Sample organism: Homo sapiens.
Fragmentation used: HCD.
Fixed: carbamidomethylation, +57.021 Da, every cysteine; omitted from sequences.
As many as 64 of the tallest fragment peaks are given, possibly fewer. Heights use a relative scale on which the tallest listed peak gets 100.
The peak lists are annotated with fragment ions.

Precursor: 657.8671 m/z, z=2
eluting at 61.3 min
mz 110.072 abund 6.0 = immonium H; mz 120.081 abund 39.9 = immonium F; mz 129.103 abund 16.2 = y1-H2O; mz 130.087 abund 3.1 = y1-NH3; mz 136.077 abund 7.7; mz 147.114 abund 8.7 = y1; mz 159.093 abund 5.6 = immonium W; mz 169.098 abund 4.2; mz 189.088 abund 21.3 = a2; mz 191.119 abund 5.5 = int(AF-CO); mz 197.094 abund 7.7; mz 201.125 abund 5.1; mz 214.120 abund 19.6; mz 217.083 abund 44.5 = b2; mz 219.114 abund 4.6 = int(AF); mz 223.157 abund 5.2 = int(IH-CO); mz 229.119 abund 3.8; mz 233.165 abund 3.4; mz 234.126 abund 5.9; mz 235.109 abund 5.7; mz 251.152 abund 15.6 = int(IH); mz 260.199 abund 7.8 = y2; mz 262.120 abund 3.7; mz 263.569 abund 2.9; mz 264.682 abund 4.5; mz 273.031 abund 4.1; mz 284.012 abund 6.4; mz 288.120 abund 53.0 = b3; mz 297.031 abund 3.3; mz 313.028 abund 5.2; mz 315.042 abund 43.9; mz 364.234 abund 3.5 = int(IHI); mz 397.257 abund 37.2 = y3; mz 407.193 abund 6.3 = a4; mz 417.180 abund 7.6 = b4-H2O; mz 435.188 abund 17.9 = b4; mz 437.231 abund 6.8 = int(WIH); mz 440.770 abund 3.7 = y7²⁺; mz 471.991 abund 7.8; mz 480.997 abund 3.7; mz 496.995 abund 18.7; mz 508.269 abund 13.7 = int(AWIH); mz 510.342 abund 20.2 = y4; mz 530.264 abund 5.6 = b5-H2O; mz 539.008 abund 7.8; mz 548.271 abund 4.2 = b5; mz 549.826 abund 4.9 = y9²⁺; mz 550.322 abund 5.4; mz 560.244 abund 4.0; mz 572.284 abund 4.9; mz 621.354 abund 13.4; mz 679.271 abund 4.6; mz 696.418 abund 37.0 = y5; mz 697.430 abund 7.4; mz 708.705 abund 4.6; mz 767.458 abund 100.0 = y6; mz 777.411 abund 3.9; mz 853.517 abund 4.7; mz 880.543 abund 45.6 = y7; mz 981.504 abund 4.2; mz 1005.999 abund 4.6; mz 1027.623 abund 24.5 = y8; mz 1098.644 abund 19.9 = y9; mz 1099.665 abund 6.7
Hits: {"SEAFIAWIHIK": "secure, 99%"}
Modified residues: none; Elemental formula: C64H95N15O15; Mass error: +4.9 ppm; Intensity explained: 71%; Cleavages seen: 9 of 10; Species: Homo sapiens; Neutral mass: 1313.720 Da; Order taken from the database: S1-E2